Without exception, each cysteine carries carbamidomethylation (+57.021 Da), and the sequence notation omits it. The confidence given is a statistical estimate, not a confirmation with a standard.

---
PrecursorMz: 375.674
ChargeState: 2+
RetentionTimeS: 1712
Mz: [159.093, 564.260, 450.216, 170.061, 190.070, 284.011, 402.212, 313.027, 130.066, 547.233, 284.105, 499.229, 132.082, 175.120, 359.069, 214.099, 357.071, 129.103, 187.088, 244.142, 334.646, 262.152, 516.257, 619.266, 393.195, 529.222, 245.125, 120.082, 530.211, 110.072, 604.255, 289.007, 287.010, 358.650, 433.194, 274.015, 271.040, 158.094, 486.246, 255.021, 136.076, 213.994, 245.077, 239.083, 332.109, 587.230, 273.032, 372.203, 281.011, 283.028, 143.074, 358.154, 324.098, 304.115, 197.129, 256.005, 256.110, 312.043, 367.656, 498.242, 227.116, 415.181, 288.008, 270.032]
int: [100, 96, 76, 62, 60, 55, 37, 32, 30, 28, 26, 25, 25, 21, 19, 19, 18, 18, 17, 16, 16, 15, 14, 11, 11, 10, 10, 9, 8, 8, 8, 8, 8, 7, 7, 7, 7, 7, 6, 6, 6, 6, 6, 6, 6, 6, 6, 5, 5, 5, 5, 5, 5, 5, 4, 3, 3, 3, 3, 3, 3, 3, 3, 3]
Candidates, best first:
- WNGMSR, 99%
PTMs: none
Calculated monoisotopic mass: 749.3279 Da
Matched intensity: 39%
Source protein: Exportin-5 (XPO5, Q9HAV4)
Protein's organism: Homo sapiens
Residues whose order the peaks leave open: none
Fragment ions: {"159.09": "immonium W", "564.26": "y5", "450.22": "y4", "547.23": "y5-NH3", "284.11": "b2-NH3", "175.12": "y1", "244.14": "y2-H2O", "262.15": "y2", "393.20": "y3", "245.13": "y2-NH3", "433.19": "y4-NH3", "158.09": "y1-NH3", "358.15": "b3"}

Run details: The analysed material came from Homo sapiens. The proteins were cleaved with trypsin. The method of fragmentation was HCD.